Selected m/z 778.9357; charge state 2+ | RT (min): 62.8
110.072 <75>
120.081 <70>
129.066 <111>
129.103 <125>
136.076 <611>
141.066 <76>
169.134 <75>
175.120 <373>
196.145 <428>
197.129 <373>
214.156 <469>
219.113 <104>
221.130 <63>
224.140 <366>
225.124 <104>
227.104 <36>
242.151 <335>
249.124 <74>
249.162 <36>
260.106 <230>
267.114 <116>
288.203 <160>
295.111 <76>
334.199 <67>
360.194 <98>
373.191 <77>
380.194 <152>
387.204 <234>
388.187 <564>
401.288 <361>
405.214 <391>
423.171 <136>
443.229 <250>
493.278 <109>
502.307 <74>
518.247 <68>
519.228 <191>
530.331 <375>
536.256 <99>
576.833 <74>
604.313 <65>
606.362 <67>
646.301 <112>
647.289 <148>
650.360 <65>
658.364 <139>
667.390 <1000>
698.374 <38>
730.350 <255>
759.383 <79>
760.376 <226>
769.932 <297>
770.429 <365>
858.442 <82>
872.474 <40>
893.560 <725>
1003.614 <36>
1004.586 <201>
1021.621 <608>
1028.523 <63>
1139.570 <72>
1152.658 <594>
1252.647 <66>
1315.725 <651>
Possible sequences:
* QLYMQLLHEIIR	99%
Chemical formula: C71H117N19O18S
Calculated mass: 1555.8545 Da
Mass error: +1.5 ppm
Intensity explained: 80%
Precursor neutral mass: 1555.857 Da
Order not shown by the fragments: Q1-L2
Fragment assignments: 667.39 y5, 893.56 y7, 1315.73 y10, 136.08 imm. Y, 1021.62 y8, 1152.66 y9, 388.19 b3-NH3, 214.16 a2, 405.21 b3, 530.33 y4, 175.12 y1, 224.14 b2-H2O, 770.43 precursor-NH3²⁺, 401.29 y3, 242.15 b2, 769.93 precursor-H2O²⁺, 387.20 b3-H2O, 260.11 internal MQ, 760.38 b6-NH3, 1004.59 y8-NH3, 519.23 b4-NH3, 288.20 y2, 380.19 internal LHE, 647.29 b5-NH3, 658.36 y10²⁺, 423.17 internal YMQ, 646.30 b5-H2O, 493.28 internal LLHE, 225.12 b2-NH3, 536.26 b4, 759.38 b6-H2O, 373.19 internal MQL, 295.11 internal YM, 110.07 imm. H, 576.83 y9²⁺, 502.31 y8-H2O²⁺, 518.25 b4-H2O, 1252.65 b10-NH3, 650.36 y5-NH3, 872.47 b7-H2O, 1003.61 y8-H2O

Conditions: The sample material stems from Homo sapiens. Spectra were acquired by HCD fragmentation.